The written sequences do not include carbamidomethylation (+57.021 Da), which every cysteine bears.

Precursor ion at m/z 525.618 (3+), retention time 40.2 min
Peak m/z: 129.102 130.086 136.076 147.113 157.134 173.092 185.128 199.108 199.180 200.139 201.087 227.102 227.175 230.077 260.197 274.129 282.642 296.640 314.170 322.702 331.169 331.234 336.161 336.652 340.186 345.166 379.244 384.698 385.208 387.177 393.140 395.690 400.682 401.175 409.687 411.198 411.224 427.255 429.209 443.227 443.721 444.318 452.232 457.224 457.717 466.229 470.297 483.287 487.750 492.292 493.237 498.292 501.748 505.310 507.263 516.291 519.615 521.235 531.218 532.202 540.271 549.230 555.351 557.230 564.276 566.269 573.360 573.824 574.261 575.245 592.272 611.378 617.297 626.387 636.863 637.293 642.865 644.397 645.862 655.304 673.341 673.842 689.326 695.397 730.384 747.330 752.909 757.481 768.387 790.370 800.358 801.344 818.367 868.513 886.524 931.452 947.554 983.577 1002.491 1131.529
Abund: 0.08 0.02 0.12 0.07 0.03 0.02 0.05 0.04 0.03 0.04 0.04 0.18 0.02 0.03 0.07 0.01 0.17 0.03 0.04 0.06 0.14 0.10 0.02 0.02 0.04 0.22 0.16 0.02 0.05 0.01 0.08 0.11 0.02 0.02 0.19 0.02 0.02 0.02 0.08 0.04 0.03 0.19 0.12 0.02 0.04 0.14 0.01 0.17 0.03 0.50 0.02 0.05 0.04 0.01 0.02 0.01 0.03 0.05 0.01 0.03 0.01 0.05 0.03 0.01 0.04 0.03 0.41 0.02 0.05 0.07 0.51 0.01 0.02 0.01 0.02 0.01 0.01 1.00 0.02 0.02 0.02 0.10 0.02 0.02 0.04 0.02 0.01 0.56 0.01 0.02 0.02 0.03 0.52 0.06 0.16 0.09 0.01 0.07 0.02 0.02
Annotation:
mz,ion
147.113,y1 +K
260.197,y2 +L
331.234,y3 +A
444.318,y4 +I
573.360,y5 +E
644.397,y6 +A
322.702,y6^2
757.481,y7 +L
379.244,y7^2
886.524,y8 +E
983.577,y9 +P
492.292,y9^2
573.824,y10^2 +Y
200.139,b2 +AK
429.209,b4 +ND
592.272,b5 +Y
296.640,b5^2
689.326,b6 +P
345.166,b6^2
818.367,b7 +E
409.687,b7^2
931.452,b8 +L
466.229,b8^2
1002.491,b9 +A
501.748,b9^2
1131.529,b10 +E
566.269,b10^2
129.102,y1-H2O
130.086,y1-NH3
555.351,y5-H2O
626.387,y6-H2O
868.513,y8-H2O
483.287,y9-H2O^2
411.198,b4-H2O
574.261,b5-H2O
575.245,b5-NH3
336.161,b6-H2O^2
336.652,b6-NH3^2
800.358,b7-H2O
801.344,b7-NH3
400.682,b7-H2O^2
401.175,b7-NH3^2
457.224,b8-H2O^2
457.717,b8-NH3^2
493.237,b9-NH3^2
564.276,a5
790.370,a7
519.615,precursor-H2O^3
157.134,int(LA-CO)
173.092,int(AE-CO)
185.128,int(LA)
199.108,int(PE-CO)
201.087,int(AE)
227.102,int(PE)
230.077,int(ND)
314.170,int(ELA)
340.186,int(PEL)
385.208,int(AEIA)
393.140,int(NDY)
411.224,int(PELA)
427.255,int(LAEI)
521.235,int(KNDY)
136.076,immonium Y
Leading candidate: AKNDYPELAEIALK (99%)
Molecular formula: C71H115N17O23

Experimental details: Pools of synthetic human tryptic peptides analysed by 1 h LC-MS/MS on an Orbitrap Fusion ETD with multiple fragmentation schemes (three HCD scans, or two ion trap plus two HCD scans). Fragmentation was done with HCD. The peptides are synthetic standards.